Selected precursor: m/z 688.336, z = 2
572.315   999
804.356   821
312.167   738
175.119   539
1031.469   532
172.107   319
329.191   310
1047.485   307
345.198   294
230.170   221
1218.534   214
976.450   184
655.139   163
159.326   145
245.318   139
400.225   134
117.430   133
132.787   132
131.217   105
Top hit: (tmt)-DTGGEDTAAPGR (confidence 85%)
Mods: a TMT 6/10/11-plex tag on the N-terminus; Elemental formula: C52[13C]4H91N16[15N]O23; Theoretical neutral mass: 1374.6578 Da; Intensity explained: 79%; Bonds covered: 5 of 11; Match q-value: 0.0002; Source protein: dCTP pyrophosphatase 1 (DCTPP1, Q9H773); Position in protein: 11-22; Precursor neutral mass: 1374.657 Da; Order taken from the database: T2-D6, T7-A8, P10-G11
Ions assigned:
175.119 → y1
230.170 → intact tag
312.167 → y3-17
329.191 → y3
345.198 → b1
400.225 → y4
572.315 → y6
804.356 → b6
976.450 → b8
1031.469 → y11
1047.485 → b9

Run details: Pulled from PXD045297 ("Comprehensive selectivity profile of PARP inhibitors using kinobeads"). The sample was obtained from Homo sapiens. Recorded for this sample: material: lysate mix of HEK293, K-562, HepG2 cells and placenta; method: kinobeads pull-down, TMT labelled. The digestion used trypsin.